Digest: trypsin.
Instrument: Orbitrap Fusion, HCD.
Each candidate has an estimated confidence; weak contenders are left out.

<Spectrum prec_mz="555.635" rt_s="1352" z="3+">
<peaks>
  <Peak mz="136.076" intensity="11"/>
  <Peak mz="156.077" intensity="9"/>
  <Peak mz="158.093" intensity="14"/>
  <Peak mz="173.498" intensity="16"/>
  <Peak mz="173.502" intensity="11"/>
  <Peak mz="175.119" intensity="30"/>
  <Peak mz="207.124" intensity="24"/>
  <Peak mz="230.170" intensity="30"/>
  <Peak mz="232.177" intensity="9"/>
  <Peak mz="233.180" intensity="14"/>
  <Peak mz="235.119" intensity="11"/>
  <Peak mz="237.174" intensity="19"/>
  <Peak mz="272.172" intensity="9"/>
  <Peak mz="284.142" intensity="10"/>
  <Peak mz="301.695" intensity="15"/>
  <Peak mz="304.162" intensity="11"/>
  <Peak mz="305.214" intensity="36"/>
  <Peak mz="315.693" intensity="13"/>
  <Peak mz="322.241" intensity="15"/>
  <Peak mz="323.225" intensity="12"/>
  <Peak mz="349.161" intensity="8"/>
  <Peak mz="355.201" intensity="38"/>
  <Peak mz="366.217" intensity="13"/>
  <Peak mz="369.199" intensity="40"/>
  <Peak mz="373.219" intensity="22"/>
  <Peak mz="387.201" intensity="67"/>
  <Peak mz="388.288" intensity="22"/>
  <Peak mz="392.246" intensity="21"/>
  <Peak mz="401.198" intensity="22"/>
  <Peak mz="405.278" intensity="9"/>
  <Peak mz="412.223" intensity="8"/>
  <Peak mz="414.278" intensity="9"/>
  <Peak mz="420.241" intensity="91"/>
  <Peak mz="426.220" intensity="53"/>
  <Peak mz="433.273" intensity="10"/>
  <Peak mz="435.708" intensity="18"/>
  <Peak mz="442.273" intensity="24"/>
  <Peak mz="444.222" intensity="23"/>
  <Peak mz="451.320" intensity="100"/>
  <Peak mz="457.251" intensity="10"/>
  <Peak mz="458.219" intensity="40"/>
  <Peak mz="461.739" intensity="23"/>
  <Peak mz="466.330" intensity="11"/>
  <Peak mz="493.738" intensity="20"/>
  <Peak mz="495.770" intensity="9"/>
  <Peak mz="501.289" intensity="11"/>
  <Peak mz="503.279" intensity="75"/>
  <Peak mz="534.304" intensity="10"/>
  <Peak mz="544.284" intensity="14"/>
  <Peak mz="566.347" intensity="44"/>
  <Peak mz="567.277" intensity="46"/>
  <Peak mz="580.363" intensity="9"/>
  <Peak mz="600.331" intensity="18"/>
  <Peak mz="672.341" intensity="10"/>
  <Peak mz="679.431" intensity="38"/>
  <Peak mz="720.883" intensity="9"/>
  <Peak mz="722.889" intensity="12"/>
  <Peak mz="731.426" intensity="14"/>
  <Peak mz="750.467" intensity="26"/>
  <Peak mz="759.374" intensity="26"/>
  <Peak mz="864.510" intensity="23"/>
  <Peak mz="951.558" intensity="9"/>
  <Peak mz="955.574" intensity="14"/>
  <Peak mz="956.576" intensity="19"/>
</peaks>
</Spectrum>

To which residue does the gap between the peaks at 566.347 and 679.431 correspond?
Gap of 113.084 observed, consistent with residue mass 113.084 for leucine or isoleucine (L/I).

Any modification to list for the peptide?
Yes. What should be reported: a TMTpro tag on the N-terminus, oxidation on M2 and a TMTpro tag on K9.

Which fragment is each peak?
451.32 y(1); 420.24 b(1); 503.28 b(2)-64; 567.28 b(2); 566.35 y(2); 458.22 b(5)^2; 679.43 y(3); 305.21 intact tag; 750.47 y(4); 864.51 y(5); 401.20 b(4)^2; 392.25 a(1); 493.74 b(6)^2; 600.33 b(3)-64; 501.29 y(6)^2; 534.30 precursor-64^3; 349.16 PHN internal

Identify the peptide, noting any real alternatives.
[TMTpro]-DM[Oxidation]PHNALDK[TMTpro] (99%)

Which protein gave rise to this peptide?
Protein-tyrosine kinase 2-beta (Ptk2b, P70600), residues 189 to 197.

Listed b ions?
b1, b2, b4, b5 and b6.

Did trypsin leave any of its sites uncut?
Count: 0.

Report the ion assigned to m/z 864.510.
The peak at m/z 864.510 belongs to y(5), i.e. the last 5 residues (NALDK), charge 1+.